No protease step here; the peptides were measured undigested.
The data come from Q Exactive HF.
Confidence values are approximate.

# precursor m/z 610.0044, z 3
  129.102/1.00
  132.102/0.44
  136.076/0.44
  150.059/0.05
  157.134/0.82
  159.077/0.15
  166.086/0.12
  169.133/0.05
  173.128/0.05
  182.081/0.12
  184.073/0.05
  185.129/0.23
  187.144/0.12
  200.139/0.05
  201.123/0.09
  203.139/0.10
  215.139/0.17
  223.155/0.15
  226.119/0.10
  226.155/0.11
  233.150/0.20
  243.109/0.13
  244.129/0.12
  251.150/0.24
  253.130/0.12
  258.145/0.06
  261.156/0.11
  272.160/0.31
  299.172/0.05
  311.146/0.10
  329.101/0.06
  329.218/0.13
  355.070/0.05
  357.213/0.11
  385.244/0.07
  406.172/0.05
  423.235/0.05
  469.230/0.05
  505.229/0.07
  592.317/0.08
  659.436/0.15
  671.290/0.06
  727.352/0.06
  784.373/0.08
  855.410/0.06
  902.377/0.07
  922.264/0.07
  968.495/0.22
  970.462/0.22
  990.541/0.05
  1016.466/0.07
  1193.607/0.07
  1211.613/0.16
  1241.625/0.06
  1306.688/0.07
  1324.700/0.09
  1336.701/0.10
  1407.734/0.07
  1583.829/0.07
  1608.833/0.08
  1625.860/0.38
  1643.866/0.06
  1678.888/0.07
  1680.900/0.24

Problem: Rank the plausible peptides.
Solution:
1) AINQYHQLKDITLGTL	0.99

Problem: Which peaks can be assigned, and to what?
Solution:
- y1, 132.102
- Y immonium, 136.076
- a2, 157.134
- internal-GT, 159.077
- b2, 185.129
- y2-H2O, 215.139
- y2, 233.150
- internal-NQ, 243.109
- internal-KD, 244.129
- y3-H2O, 272.160
- b3, 299.172
- internal-LKD, 357.213
- y4-H2O, 385.244
- internal-NQY, 406.172
- b6, 727.352
- b7, 855.410
- b8, 968.495
- b10-H2O, 1193.607
- b10, 1211.613
- b11-H2O, 1306.688
- b11, 1324.700
- b12-H2O, 1407.734
- y14-H2O, 1625.860
- y14, 1643.866
- b15-H2O, 1678.888

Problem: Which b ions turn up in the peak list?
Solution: b2, b3, b6, b7, b8, b10 and b11.

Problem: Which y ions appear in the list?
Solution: y1, y2 and y14.

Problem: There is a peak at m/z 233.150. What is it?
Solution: The annotation at m/z 233.150 is y2, which stands for the last 2 residues (TL), charge 1+.

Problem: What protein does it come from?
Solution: Mucolipin-2 (MCOLN2, Q8IZK6, Homo sapiens), residues 134 to 149.